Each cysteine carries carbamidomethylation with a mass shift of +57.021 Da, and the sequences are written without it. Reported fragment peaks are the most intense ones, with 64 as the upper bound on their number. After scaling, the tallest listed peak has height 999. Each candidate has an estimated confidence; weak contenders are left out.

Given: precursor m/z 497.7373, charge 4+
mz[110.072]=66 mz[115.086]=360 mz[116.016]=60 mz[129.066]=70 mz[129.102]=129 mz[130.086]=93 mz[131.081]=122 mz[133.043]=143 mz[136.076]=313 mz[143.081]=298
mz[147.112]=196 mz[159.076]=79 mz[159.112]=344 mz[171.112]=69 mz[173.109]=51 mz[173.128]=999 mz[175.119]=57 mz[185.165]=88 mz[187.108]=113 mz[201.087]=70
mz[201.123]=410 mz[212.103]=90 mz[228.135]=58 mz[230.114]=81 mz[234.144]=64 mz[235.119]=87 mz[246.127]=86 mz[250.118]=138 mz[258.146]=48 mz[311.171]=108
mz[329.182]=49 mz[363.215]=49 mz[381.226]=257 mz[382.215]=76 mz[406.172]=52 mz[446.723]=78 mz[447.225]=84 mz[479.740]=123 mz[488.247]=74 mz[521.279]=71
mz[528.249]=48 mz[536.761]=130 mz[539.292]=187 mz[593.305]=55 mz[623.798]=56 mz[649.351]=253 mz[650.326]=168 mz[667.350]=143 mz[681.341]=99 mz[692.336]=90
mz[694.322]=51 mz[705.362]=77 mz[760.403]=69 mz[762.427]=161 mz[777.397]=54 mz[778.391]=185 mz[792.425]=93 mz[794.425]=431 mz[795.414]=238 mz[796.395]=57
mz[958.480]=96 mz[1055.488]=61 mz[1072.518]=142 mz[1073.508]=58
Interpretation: AASVAENCINYQQGTPHK [very high, 99%]
Chemical formula: C83H130N26O29S | Monoisotopic mass: 1986.9218 Da | Precursor mass error: -0.8 ppm | Intensity explained: 60% | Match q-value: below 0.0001 | Protein's organism: Mus musculus | Observed mass: 1986.920 Da | Stretches of unproven order: A5-C8, G14-T15, P16-H17
Annotation:
* 110.072 = Imm-H
* 115.086 = a(2)
* 129.102 = y(1)-H2O
* 130.086 = y(1)-NH3
* 131.081 = int. AS-CO
* 133.043 = Imm-C(cam)
* 136.076 = Imm-Y
* 143.081 = b(2)
* 147.112 = y(1)
* 159.076 = int. AS
* 159.112 = int. SV-CO
* 171.112 = int. VA
* 187.108 = int. SV
* 201.087 = int. AE
* 212.103 = b(3)-H2O
* 228.135 = int. IN
* 230.114 = b(3)
* 235.119 = int. PH
* 258.146 = int. ASV
* 311.171 = b(4)-H2O
* 329.182 = b(4)
* 363.215 = y(3)-H2O
* 381.226 = y(3)
* 382.215 = b(5)-H2O
* 406.172 = int. NYQ
* 479.740 = y(8)++
* 521.279 = y(5)-H2O
* 528.249 = y(9)-NH3++
* 536.761 = y(9)++
* 539.292 = y(5)
* 593.305 = y(10)++
* 649.351 = y(6)-H2O
* 650.326 = y(6)-NH3
* 667.350 = y(6)
* 777.397 = y(7)-H2O
* 778.391 = y(7)-NH3
* 795.414 = y(7)
* 958.480 = y(8)
* 1055.488 = y(9)-NH3
* 1072.518 = y(9)

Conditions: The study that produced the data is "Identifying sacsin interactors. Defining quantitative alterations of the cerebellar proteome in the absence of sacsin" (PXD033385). The study's record names Homo sapiens and Mus musculus. The study asks what sacsin, the protein lost in the neurodegenerative ataxia ARSACS, does in neurons. Endogenous sacsin was immunoprecipitated from SH-SY5Y cells differentiated into neurons, with SACS knockout cells as the negative control, to find its interactors. Label-free proteomics compared cerebella of 5-month-old Sacs knockout and wild-type mice (3 each, each injected twice). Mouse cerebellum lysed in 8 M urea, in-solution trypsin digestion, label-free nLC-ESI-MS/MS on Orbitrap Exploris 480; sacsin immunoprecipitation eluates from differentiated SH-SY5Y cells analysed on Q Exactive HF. Protein digestion was performed with trypsin. Fragmentation method: HCD.